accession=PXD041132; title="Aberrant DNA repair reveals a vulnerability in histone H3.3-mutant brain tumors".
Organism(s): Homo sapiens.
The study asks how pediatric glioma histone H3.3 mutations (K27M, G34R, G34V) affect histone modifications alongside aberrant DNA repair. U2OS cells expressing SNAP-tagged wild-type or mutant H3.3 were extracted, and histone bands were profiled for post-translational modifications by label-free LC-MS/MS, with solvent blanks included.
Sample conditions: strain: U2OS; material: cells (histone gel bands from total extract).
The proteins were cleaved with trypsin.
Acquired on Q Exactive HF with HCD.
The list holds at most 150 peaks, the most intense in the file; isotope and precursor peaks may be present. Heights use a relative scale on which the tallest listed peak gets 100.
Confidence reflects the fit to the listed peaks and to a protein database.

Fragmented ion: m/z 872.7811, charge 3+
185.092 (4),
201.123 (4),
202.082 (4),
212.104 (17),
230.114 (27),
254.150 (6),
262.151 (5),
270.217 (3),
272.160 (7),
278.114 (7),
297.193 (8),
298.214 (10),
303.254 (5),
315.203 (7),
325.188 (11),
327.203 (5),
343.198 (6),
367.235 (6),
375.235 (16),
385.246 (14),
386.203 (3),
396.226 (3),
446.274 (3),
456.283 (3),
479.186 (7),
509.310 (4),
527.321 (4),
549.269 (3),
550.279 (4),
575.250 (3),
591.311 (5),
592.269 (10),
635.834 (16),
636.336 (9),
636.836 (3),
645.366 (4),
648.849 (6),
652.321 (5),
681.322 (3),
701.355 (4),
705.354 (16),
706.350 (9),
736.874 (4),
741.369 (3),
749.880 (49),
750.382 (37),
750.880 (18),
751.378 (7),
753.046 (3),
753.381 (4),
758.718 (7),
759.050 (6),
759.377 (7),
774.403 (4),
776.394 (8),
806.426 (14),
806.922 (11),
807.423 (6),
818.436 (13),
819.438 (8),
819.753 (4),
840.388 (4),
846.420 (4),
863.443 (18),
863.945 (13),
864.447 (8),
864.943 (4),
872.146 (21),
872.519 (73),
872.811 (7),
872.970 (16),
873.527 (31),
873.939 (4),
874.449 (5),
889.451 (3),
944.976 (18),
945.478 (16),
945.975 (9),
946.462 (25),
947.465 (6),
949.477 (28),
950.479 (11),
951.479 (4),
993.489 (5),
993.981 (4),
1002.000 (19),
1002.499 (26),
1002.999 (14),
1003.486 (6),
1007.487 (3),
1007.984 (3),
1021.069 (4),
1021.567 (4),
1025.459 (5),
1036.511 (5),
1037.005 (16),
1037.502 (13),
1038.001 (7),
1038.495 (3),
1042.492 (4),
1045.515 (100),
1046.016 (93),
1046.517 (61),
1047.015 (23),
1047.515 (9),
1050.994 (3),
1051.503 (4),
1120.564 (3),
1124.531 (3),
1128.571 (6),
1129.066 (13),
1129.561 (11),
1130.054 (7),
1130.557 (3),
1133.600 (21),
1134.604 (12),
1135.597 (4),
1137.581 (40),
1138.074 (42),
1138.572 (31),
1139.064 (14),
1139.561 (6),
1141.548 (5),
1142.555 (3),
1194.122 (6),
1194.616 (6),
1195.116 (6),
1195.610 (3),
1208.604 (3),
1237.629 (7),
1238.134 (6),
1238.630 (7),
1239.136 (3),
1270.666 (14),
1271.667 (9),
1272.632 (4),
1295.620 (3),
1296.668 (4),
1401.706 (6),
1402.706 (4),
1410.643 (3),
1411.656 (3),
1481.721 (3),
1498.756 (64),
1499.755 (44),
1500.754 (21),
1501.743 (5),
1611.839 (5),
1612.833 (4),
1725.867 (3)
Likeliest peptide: AASLK(+56.03)SNYNLPMHK(+56.03)MINTDLSR
Confidence in the match: 90%
Also possible: nothing close
Formula: C113H186N32O35S2
Share of listed intensity explained: 77%
Bonds covered: 18 of 21
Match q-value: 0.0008
Order not shown by the fragments: T18-D19, S21-R22
Annotated peaks:
ion	m/z
internal SL	201.123
internal SN	202.082
b3-H2O	212.104
b3	230.114
internal K(+56.03)S-H2O	254.150
y2	262.151
internal LK(+56.03)-CO	270.217
internal K(+56.03)S	272.160
internal NY	278.114
internal LK(+56.03)	298.214
a4	315.203
b4-H2O	325.188
b4	343.198
internal SLK(+56.03)-H2O	367.235
y3	375.235
internal SLK(+56.03)	385.246
internal K(+56.03)SN	386.203
internal ASLK(+56.03)	456.283
internal SNYN	479.186
b5-H2O	509.310
b5	527.321
internal K(+56.03)SNY	549.269
internal PMHK(+56.03)	550.279
y5	591.311
y10(2+)	635.834
y10(2+) 13C	636.336
y10(2+) 13C2	636.836
internal PMHK(+56.03)M	681.322
y11(2+)	701.355
y6	705.354
y12-NH3(2+)	741.369
y12(2+)	749.880
y12(2+) 13C	750.382
y12(2+) 13C2	750.880
y12(2+) 13C3	751.378
y13(2+)	806.426
y13(2+) 13C	806.922
y13(2+) 13C2	807.423
y7	818.436
y7 13C	819.438
y14(2+)	863.443
y14(2+) 13C	863.945
y14(2+) 13C2	864.447
y14(2+) 13C3	864.943
y15(2+)	944.976
y15(2+) 13C	945.478
y15(2+) 13C2	945.975
y8	949.477
y8 13C	950.479
y8 13C2	951.479
y16-NH3(2+)	993.489
y16(2+)	1002.000
y16(2+) 13C	1002.499
y16(2+) 13C2	1002.999
y17-H2O(2+)	1036.511
y17-NH3(2+)	1037.005
y17-NH3(2+) 13C	1037.502
y17-NH3(2+) 13C2	1038.001
y17-NH3(2+) 13C3	1038.495
y17(2+)	1045.515
y17(2+) 13C	1046.016
y17(2+) 13C2	1046.517
y17(2+) 13C3	1047.015
y18-H2O(2+)	1128.571
y18-NH3(2+)	1129.066
y18-NH3(2+) 13C	1129.561
y18-NH3(2+) 13C2	1130.054
y18-NH3(2+) 13C3	1130.557
y9	1133.600
y9 13C	1134.604
y18(2+)	1137.581
y18(2+) 13C	1138.074
y18(2+) 13C2	1138.572
y18(2+) 13C3	1139.064
y19(2+)	1194.122
y19(2+) 13C	1194.616
y19(2+) 13C2	1195.116
y19(2+) 13C3	1195.610
y20(2+)	1237.629
y20(2+) 13C	1238.134
y20(2+) 13C2	1238.630
y20(2+) 13C3	1239.136
y10	1270.666
y10 13C	1271.667
y11	1401.706
y11 13C	1402.706
y12-NH3	1481.721
y12	1498.756
y12 13C	1499.755
y12 13C2	1500.754
y13	1611.839
y13 13C	1612.833
y14	1725.867